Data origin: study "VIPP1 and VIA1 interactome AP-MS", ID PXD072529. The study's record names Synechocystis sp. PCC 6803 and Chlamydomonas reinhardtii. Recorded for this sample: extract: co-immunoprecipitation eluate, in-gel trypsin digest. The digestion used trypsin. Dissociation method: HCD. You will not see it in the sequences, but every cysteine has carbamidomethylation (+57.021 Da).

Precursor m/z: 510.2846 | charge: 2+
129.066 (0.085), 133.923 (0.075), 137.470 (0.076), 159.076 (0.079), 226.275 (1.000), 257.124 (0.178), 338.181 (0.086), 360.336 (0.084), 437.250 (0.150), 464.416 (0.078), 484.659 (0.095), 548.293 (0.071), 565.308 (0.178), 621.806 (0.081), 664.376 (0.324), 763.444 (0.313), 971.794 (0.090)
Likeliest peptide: AGQVVQVYR (almost certain, 99%)
Mods: none; Elemental formula: C45H74N14O13; Monoisotopic mass: 1018.5560 Da; Precursor error: -1.3 ppm; Backbone bonds with an ion: 6 of 8; Taxon: Chlamydomonas reinhardtii
Fragment ions:
y2 +YR: 338.181
y3 +V: 437.250
y4 +Q: 565.308
y5 +V: 664.376
y6 +V: 763.444
b2 +AG: 129.066
b3 +Q: 257.124